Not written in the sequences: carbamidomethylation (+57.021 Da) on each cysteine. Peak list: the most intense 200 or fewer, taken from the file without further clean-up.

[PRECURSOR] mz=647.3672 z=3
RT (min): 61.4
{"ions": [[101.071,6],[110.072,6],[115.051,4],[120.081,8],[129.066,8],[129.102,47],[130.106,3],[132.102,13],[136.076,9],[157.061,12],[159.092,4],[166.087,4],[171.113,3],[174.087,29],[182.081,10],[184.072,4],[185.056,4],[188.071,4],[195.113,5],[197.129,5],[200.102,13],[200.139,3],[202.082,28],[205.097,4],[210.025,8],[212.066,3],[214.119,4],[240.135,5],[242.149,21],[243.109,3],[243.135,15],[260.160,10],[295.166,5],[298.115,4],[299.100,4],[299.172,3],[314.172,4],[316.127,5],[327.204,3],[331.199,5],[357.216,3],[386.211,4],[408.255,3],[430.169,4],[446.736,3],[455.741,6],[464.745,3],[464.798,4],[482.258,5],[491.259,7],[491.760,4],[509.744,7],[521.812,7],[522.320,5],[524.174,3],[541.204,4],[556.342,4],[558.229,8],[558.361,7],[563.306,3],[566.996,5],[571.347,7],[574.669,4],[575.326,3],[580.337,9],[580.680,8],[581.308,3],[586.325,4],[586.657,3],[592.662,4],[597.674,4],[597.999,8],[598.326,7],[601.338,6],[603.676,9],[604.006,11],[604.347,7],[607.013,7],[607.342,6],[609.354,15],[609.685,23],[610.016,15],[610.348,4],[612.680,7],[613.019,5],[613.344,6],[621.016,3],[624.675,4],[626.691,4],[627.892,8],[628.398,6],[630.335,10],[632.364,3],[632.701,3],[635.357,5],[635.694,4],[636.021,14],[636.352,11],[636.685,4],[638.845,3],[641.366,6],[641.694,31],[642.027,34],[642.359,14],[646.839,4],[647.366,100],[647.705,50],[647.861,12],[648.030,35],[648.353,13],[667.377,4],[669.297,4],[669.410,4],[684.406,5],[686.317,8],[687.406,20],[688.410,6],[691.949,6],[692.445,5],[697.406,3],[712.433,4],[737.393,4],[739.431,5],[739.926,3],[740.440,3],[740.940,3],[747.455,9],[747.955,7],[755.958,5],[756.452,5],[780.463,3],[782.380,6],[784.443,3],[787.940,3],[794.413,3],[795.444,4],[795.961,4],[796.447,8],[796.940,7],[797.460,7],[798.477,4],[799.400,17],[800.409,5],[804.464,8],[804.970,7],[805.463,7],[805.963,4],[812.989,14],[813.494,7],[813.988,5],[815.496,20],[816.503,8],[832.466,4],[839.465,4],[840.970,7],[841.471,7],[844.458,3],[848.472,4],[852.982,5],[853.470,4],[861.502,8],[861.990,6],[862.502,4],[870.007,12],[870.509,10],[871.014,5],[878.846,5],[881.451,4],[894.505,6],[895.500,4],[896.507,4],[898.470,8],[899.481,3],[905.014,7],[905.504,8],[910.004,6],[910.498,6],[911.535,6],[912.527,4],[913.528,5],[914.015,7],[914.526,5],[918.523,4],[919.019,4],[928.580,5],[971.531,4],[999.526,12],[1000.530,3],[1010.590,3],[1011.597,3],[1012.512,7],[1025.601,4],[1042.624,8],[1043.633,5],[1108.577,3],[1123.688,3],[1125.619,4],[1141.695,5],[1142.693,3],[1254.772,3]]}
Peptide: NSNNQKIVNLKEKVAQL
Estimated probability: 99%
Mass error: -2.7 ppm | Backbone bonds with an ion: 15 of 16 | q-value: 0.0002 | Protein's organism: Homo sapiens | Measured neutral mass: 1939.080 Da | Residues the ladder does not order: K13-V14
Identified fragments:
Imm-Q 101.071
y1 132.102
internal VA 171.113
a2 174.087
b2-H2O 184.072
b2-NH3 185.056
internal AQ 200.102
b2 202.082
internal VN 214.119
y2-H2O 242.149
internal NQ 243.109
y2-NH3 243.135
y2 260.160
b3-H2O 298.115
b3-NH3 299.100
internal VAQ 299.172
y3-NH3 314.172
b3 316.127
internal IVN 327.204
y3 331.199
internal EKV 357.216
y7++ 408.255
b4 430.169
y8++ 464.798
y9++ 521.812
b5-NH3 541.204
b5 558.229
y5 558.361
b10++ 563.306
y10++ 571.347
y16+++ 609.354
y16+++ isotope 609.685
y16+++ 2nd isotope 610.016
y16+++ 3rd isotope 610.348
y11++ 627.892
y11++ isotope 628.398
prec-H2O+++ 641.366
prec-NH3+++ 641.694
prec-NH3+++ isotope 642.027
prec-NH3+++ 2nd isotope 642.359
prec+++ 647.366
prec+++ isotope 647.705
b6-NH3 669.297
b6 686.317
y6 687.406
y6 isotope 688.410
y12++ 691.949
y12++ isotope 692.445
y13-NH3++ 747.455
y13-NH3++ isotope 747.955
y13++ 755.958
b7-NH3 782.380
b14-H2O++ 796.447
y7-NH3 798.477
b7 799.400
b7 isotope 800.409
y14-NH3++ 804.464
y14-NH3++ isotope 804.970
y14++ 812.989
y14++ isotope 813.494
y7 815.496
y7 isotope 816.503
b15-NH3++ 832.466
b15++ 840.970
b15++ isotope 841.471
y15-NH3++ 861.502
y15++ 870.007
y15++ isotope 870.509
y15++ 2nd isotope 871.014
b8-NH3 881.451
b8 898.470
b8 isotope 899.481
b16++ 905.014
y16++ 913.528
y8 928.580
b9 1012.512
y9-NH3 1025.601
y9 1042.624
y9 isotope 1043.633
b10-NH3 1108.577
y10-H2O 1123.688
b10 1125.619
y10 1141.695
y10 isotope 1142.693
y11 1254.772

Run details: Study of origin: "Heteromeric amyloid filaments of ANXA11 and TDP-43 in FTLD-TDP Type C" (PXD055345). This sample is of Homo sapiens origin. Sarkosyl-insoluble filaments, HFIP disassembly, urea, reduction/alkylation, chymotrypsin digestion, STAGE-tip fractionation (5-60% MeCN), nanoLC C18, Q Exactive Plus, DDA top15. The sample: material: prefrontal cortex, sarkosyl-insoluble filament extract; clinical group: FTLD-TDP type C; extract: sarkosyl-insoluble, chymotrypsin digest; fraction: 4. The peptides come from proteins digested with chymotrypsin. MS instrument: Q Exactive Plus | fragmentation: HCD.